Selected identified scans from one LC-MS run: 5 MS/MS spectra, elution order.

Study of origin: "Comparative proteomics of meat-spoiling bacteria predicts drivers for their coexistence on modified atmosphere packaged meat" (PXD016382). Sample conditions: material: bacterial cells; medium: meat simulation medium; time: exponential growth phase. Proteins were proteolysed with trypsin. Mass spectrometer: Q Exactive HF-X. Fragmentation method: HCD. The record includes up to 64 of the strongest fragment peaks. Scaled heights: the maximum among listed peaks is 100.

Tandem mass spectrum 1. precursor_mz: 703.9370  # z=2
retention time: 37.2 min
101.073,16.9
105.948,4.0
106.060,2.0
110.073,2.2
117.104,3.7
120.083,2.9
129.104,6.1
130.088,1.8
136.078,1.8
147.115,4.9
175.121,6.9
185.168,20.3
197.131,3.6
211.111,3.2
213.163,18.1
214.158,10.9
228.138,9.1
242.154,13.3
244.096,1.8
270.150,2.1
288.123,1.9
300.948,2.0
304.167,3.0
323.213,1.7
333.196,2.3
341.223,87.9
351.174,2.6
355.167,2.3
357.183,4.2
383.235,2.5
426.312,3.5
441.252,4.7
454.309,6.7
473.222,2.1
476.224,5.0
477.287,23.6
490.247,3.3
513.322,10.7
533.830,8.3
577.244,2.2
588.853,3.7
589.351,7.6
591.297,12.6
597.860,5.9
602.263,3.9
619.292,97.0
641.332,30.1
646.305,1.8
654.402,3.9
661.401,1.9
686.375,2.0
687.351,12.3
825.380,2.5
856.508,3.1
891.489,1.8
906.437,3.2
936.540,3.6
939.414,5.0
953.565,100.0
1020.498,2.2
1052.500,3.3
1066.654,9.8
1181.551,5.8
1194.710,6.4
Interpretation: VIQIPTNKPIQR
Assignment confidence: 0.99
Other possibilities: none found
Mods: none
Source protein: Protein translocase subunit SecA (secA, A0A2X0R1Y7)
Location: 388-399
Marked peaks:
101.073,16.9 [Q immonium]
105.948,4.0 [?]
106.060,2.0 [?]
110.073,2.2 [?]
117.104,3.7 [?]
120.083,2.9 [?]
129.104,6.1 [?]
130.088,1.8 [?]
136.078,1.8 [?]
147.115,4.9 [?]
175.121,6.9 [y1]
185.168,20.3 [a2]
197.131,3.6 [?]
211.111,3.2 [?]
213.163,18.1 [b2]
214.158,10.9 [internal IQ-CO]
228.138,9.1 [?]
242.154,13.3 [internal IQ]
244.096,1.8 [?]
270.150,2.1 [?]
288.123,1.9 [?]
300.948,2.0 [?]
304.167,3.0 [?]
323.213,1.7 [b3-H2O]
333.196,2.3 [?]
341.223,87.9 [b3]
351.174,2.6 [?]
355.167,2.3 [?]
357.183,4.2 [?]
383.235,2.5 [?]
426.312,3.5 [a4]
441.252,4.7 [internal PTNK]
454.309,6.7 [b4]
473.222,2.1 [?]
476.224,5.0 [?]
477.287,23.6 [y8²⁺]
490.247,3.3 [?]
513.322,10.7 [y4]
533.830,8.3 [y9²⁺]
577.244,2.2 [?]
588.853,3.7 [y10-H2O²⁺]
589.351,7.6 [y10-NH3²⁺]
591.297,12.6 [?]
597.860,5.9 [y10²⁺]
602.263,3.9 [?]
619.292,97.0 [?]
641.332,30.1 [?]
646.305,1.8 [?]
654.402,3.9 [y11²⁺]
661.401,1.9 [?]
686.375,2.0 [?]
687.351,12.3 [?]
825.380,2.5 [?]
856.508,3.1 [y7]
891.489,1.8 [?]
906.437,3.2 [?]
936.540,3.6 [y8-NH3]
939.414,5.0 [?]
953.565,100.0 [y8]
1020.498,2.2 [?]
1052.500,3.3 [?]
1066.654,9.8 [y9]
1181.551,5.8 [?]
1194.710,6.4 [y10]

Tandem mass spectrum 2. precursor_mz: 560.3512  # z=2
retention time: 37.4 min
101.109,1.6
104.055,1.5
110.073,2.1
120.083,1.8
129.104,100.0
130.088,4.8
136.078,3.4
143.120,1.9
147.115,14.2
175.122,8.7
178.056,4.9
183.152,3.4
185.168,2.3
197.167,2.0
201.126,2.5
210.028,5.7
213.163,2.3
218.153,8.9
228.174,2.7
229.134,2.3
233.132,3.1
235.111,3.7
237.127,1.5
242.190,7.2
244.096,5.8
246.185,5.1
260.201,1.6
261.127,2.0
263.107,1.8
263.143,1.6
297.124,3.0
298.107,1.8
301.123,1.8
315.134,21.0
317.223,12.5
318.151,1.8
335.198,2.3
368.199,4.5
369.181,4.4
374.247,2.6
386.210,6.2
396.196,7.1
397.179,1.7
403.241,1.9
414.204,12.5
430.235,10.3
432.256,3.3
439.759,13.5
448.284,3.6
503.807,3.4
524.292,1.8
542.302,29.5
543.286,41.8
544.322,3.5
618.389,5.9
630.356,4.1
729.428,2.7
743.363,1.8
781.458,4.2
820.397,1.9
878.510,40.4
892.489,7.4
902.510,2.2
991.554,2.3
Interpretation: IKPYGIISTK
Assignment confidence: 0.99
Other possibilities: none found
Mods: none
Marked peaks:
101.109,1.6 [K immonium]
104.055,1.5 [?]
110.073,2.1 [?]
120.083,1.8 [?]
129.104,100.0 [y1-H2O]
130.088,4.8 [y1-NH3]
136.078,3.4 [Y immonium]
143.120,1.9 [?]
147.115,14.2 [y1]
175.122,8.7 [?]
178.056,4.9 [?]
183.152,3.4 [?]
185.168,2.3 [?]
197.167,2.0 [?]
201.126,2.5 [?]
210.028,5.7 [?]
213.163,2.3 [?]
218.153,8.9 [?]
228.174,2.7 [?]
229.134,2.3 [?]
233.132,3.1 [?]
235.111,3.7 [?]
237.127,1.5 [?]
242.190,7.2 [b2]
244.096,5.8 [?]
246.185,5.1 [?]
260.201,1.6 [?]
261.127,2.0 [?]
263.107,1.8 [?]
263.143,1.6 [?]
297.124,3.0 [?]
298.107,1.8 [?]
301.123,1.8 [?]
315.134,21.0 [?]
317.223,12.5 [?]
318.151,1.8 [internal PYG]
335.198,2.3 [y3]
368.199,4.5 [?]
369.181,4.4 [?]
374.247,2.6 [?]
386.210,6.2 [?]
396.196,7.1 [?]
397.179,1.7 [?]
403.241,1.9 [?]
414.204,12.5 [?]
430.235,10.3 [?]
432.256,3.3 [?]
439.759,13.5 [y8²⁺]
448.284,3.6 [y4]
503.807,3.4 [y9²⁺]
524.292,1.8 [?]
542.302,29.5 [b5-NH3]
543.286,41.8 [?]
544.322,3.5 [internal PYGII]
618.389,5.9 [y6]
630.356,4.1 [?]
729.428,2.7 [?]
743.363,1.8 [?]
781.458,4.2 [y7]
820.397,1.9 [?]
878.510,40.4 [y8]
892.489,7.4 [?]
902.510,2.2 [?]
991.554,2.3 [?]

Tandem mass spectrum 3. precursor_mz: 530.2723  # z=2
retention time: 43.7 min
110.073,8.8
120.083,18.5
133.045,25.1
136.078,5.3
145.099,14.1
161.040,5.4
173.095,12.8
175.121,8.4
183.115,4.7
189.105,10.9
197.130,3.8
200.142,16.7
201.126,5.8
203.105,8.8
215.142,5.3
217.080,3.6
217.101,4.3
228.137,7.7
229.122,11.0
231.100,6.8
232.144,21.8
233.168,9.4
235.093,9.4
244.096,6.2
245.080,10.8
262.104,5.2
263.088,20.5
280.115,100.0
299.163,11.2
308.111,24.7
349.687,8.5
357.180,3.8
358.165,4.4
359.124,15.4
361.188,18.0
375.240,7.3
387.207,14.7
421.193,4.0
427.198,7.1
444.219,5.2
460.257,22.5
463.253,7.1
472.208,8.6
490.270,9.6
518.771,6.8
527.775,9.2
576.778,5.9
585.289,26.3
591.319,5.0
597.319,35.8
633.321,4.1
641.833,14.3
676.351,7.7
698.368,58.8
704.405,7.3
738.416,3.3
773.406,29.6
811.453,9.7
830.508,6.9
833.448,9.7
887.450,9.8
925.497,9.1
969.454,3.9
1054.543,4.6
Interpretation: TANPWDLSR
Assignment confidence: 0.90
Other possibilities: none found
Mods: none
Source protein: Glutamyl-tRNA(Gln) amidotransferase subunit A (gatA, A0A1D2L951)
Location: 139-147
Marked peaks:
110.073,8.8 [?]
120.083,18.5 [?]
133.045,25.1 [?]
136.078,5.3 [?]
145.099,14.1 [a2]
161.040,5.4 [?]
173.095,12.8 [b2]
175.121,8.4 [y1]
183.115,4.7 [?]
189.105,10.9 [?]
197.130,3.8 [?]
200.142,16.7 [?]
201.126,5.8 [?]
203.105,8.8 [?]
215.142,5.3 [?]
217.080,3.6 [?]
217.101,4.3 [?]
228.137,7.7 [?]
229.122,11.0 [?]
231.100,6.8 [?]
232.144,21.8 [?]
233.168,9.4 [?]
235.093,9.4 [?]
244.096,6.2 [?]
245.080,10.8 [?]
262.104,5.2 [?]
263.088,20.5 [?]
280.115,100.0 [?]
299.163,11.2 [?]
308.111,24.7 [?]
349.687,8.5 [?]
357.180,3.8 [?]
358.165,4.4 [?]
359.124,15.4 [?]
361.188,18.0 [?]
375.240,7.3 [y3]
387.207,14.7 [y6²⁺]
421.193,4.0 [?]
427.198,7.1 [?]
444.219,5.2 [?]
460.257,22.5 [?]
463.253,7.1 [?]
472.208,8.6 [?]
490.270,9.6 [y4]
518.771,6.8 [?]
527.775,9.2 [?]
576.778,5.9 [?]
585.289,26.3 [?]
591.319,5.0 [?]
597.319,35.8 [?]
633.321,4.1 [?]
641.833,14.3 [?]
676.351,7.7 [y5]
698.368,58.8 [?]
704.405,7.3 [?]
738.416,3.3 [?]
773.406,29.6 [y6]
811.453,9.7 [?]
830.508,6.9 [?]
833.448,9.7 [?]
887.450,9.8 [y7]
925.497,9.1 [?]
969.454,3.9 [?]
1054.543,4.6 [?]
Likely co-fragmented peptide: C[Carbamidomethyl]FIDENITHVEGR, charge 3, m/z 530.59; its peaks: y2 232.144, b2 308.111, y3 361.188, b3 421.193, y4 460.257, y5 597.319, y6 698.368, y7 811.453, y8 925.497, y9 1054.543

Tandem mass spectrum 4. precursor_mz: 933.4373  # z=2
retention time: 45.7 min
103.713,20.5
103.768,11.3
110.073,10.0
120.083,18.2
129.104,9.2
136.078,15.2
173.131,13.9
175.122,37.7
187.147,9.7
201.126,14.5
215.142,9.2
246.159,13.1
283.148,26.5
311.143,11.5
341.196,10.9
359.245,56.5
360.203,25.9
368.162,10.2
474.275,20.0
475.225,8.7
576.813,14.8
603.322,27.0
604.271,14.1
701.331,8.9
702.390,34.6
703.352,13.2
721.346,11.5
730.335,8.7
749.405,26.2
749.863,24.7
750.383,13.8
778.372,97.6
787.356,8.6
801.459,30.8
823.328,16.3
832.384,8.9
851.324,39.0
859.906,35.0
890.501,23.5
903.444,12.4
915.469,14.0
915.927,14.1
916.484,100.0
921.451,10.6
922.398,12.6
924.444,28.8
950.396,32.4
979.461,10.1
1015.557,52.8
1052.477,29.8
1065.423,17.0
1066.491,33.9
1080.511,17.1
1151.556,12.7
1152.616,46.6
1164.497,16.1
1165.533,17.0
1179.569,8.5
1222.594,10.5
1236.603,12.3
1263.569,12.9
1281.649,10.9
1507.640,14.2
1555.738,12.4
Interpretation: FYGGC[Carbamidomethyl]EHVDVVEDIAR
Assignment confidence: 0.90
Other possibilities: none found
Mods: carbamidomethylation on C5
Source protein: Serine hydroxymethyltransferase (glyA, A0A1D2KDI9)
Location: 60-75
Marked peaks:
103.713,20.5 [?]
103.768,11.3 [?]
110.073,10.0 [H immonium]
120.083,18.2 [F immonium]
129.104,9.2 [?]
136.078,15.2 [Y immonium]
173.131,13.9 [?]
175.122,37.7 [y1]
187.147,9.7 [?]
201.126,14.5 [?]
215.142,9.2 [?]
246.159,13.1 [y2]
283.148,26.5 [a2]
311.143,11.5 [b2]
341.196,10.9 [?]
359.245,56.5 [y3]
360.203,25.9 [?]
368.162,10.2 [b3]
474.275,20.0 [y4]
475.225,8.7 [?]
576.813,14.8 [y10²⁺]
603.322,27.0 [y5]
604.271,14.1 [?]
701.331,8.9 [?]
702.390,34.6 [y6]
703.352,13.2 [?]
721.346,11.5 [y12²⁺]
730.335,8.7 [?]
749.405,26.2 [?]
749.863,24.7 [y13²⁺]
750.383,13.8 [?]
778.372,97.6 [y14²⁺]
787.356,8.6 [?]
801.459,30.8 [y7]
823.328,16.3 [a7]
832.384,8.9 [?]
851.324,39.0 [b7]
859.906,35.0 [y15²⁺]
890.501,23.5 [?]
903.444,12.4 [?]
915.469,14.0 [?]
915.927,14.1 [?]
916.484,100.0 [y8]
921.451,10.6 [?]
922.398,12.6 [a8]
924.444,28.8 [precursor-H2O²⁺]
950.396,32.4 [b8]
979.461,10.1 [?]
1015.557,52.8 [y9]
1052.477,29.8 [?]
1065.423,17.0 [b9]
1066.491,33.9 [?]
1080.511,17.1 [?]
1151.556,12.7 [?]
1152.616,46.6 [y10]
1164.497,16.1 [b10]
1165.533,17.0 [?]
1179.569,8.5 [?]
1222.594,10.5 [?]
1236.603,12.3 [?]
1263.569,12.9 [b11]
1281.649,10.9 [y11]
1507.640,14.2 [b13]
1555.738,12.4 [y14]

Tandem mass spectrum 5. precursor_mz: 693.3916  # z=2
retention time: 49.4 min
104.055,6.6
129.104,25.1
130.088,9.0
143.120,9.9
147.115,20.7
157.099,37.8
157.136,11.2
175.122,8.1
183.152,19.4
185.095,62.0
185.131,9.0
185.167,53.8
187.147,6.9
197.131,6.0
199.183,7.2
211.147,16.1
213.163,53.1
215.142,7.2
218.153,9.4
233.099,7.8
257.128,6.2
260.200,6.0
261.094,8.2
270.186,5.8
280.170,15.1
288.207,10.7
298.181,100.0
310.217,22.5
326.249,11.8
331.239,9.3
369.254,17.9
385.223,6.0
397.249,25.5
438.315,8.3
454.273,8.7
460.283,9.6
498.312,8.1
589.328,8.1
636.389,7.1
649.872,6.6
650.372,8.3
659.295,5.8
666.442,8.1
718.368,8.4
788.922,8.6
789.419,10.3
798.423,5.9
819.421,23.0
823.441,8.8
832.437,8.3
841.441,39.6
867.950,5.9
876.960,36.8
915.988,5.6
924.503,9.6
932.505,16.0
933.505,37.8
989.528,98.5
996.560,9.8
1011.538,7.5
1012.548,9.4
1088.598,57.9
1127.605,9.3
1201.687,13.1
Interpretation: SPIVGLTEEELAK
Assignment confidence: 0.99
Other possibilities: none found
Mods: none
Source protein: ATP-dependent helicase/nuclease subunit A (addA, A0A291KE63)
Location: 672-684
Marked peaks:
104.055,6.6 [?]
129.104,25.1 [y1-H2O]
130.088,9.0 [y1-NH3]
143.120,9.9 [?]
147.115,20.7 [y1]
157.099,37.8 [a2]
157.136,11.2 [internal LA-CO]
175.122,8.1 [?]
183.152,19.4 [internal PI-CO]
185.095,62.0 [b2]
185.131,9.0 [internal LA]
185.167,53.8 [internal IV-CO]
187.147,6.9 [internal LT-CO]
197.131,6.0 [internal LT-H2O]
199.183,7.2 [?]
211.147,16.1 [internal PI]
213.163,53.1 [internal IV]
215.142,7.2 [internal LT]
218.153,9.4 [y2]
233.099,7.8 [?]
257.128,6.2 [?]
260.200,6.0 [?]
261.094,8.2 [?]
270.186,5.8 [a3]
280.170,15.1 [b3-H2O]
288.207,10.7 [?]
298.181,100.0 [b3]
310.217,22.5 [internal PIV]
326.249,11.8 [?]
331.239,9.3 [y3]
369.254,17.9 [a4]
385.223,6.0 [?]
397.249,25.5 [b4]
438.315,8.3 [?]
454.273,8.7 [b5]
460.283,9.6 [y4]
498.312,8.1 [?]
589.328,8.1 [y5]
636.389,7.1 [?]
649.872,6.6 [y12²⁺]
650.372,8.3 [y12²⁺ iso1]
659.295,5.8 [?]
666.442,8.1 [?]
718.368,8.4 [y6]
788.922,8.6 [?]
789.419,10.3 [?]
798.423,5.9 [?]
819.421,23.0 [y7]
823.441,8.8 [?]
832.437,8.3 [?]
841.441,39.6 [?]
867.950,5.9 [?]
876.960,36.8 [?]
915.988,5.6 [?]
924.503,9.6 [?]
932.505,16.0 [y8]
933.505,37.8 [?]
989.528,98.5 [y9]
996.560,9.8 [?]
1011.538,7.5 [?]
1012.548,9.4 [?]
1088.598,57.9 [y10]
1127.605,9.3 [?]
1201.687,13.1 [y11]